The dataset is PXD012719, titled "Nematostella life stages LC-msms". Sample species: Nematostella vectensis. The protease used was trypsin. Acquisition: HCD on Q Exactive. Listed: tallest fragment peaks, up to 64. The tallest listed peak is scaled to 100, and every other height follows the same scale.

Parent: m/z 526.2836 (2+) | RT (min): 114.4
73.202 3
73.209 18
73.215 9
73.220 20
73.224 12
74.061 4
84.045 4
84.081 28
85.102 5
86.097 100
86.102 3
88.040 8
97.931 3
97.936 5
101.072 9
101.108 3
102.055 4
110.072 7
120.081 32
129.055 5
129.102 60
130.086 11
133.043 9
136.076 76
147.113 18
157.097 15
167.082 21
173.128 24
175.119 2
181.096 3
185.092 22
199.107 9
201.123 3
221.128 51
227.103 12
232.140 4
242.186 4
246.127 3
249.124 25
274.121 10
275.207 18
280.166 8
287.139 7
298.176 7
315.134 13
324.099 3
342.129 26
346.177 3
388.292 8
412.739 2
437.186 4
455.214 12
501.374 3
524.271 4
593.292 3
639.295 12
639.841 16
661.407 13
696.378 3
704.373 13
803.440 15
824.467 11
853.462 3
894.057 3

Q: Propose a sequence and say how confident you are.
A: TFVDMLIGR
Conf.: 0.95
Next best: n/a

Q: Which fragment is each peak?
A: 86.097 (immonium L/I), 221.128 (a2), 120.081 (immonium F), 249.124 (b2), 803.440 (y7), 704.373 (y6), 88.040 (immonium D), 74.061 (a1), 232.140 (y2), 175.119 (y1)

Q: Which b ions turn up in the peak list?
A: b2.

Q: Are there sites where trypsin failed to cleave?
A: No missed sites.

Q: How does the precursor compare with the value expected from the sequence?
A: Since the calculated m/z is 526.2839, the error works out to -0.5 ppm.

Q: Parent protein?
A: WASH complex subunit strumpellin (NEMVEDRAFT_v1g105068, A7S567), residues 220 to 228.